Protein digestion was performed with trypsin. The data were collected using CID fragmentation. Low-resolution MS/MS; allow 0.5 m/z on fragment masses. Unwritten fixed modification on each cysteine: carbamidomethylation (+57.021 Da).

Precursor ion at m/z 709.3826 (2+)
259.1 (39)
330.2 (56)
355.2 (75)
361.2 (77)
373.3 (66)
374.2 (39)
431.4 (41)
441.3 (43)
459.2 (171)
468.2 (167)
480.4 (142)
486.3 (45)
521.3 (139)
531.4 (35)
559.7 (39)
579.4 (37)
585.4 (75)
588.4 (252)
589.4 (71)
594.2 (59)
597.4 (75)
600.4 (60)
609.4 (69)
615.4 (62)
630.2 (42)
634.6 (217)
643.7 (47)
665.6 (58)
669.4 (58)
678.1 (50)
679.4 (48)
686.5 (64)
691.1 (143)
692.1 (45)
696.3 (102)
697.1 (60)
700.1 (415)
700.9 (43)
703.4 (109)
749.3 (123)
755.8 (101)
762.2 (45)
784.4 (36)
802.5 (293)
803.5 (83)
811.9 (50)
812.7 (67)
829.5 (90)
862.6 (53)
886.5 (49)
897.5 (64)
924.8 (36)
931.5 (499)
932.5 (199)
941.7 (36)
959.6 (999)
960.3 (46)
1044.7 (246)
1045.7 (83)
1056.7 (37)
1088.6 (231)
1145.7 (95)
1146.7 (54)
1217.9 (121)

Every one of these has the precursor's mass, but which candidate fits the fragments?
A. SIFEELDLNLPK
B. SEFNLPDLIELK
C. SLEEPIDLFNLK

Option C. Tally of matched b and y ions: 5 for A, 3 for B and 18 for C.

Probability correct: 99%
Peak identities: {"330.2": "b3", "441.3": "b4-H2O", "459.2": "b4", "480.4": "y8 2+", "521.3": "y4", "609.4": "y10 2+", "634.6": "y5", "669.4": "b6", "700.1": "prec-H2O 2+", "749.3": "y6", "784.4": "b7", "862.6": "y7", "897.5": "b8", "941.7": "y8-H2O", "959.6": "y8", "1044.7": "b9", "1045.7": "b9 M+1", "1088.6": "y9", "1217.9": "y10"}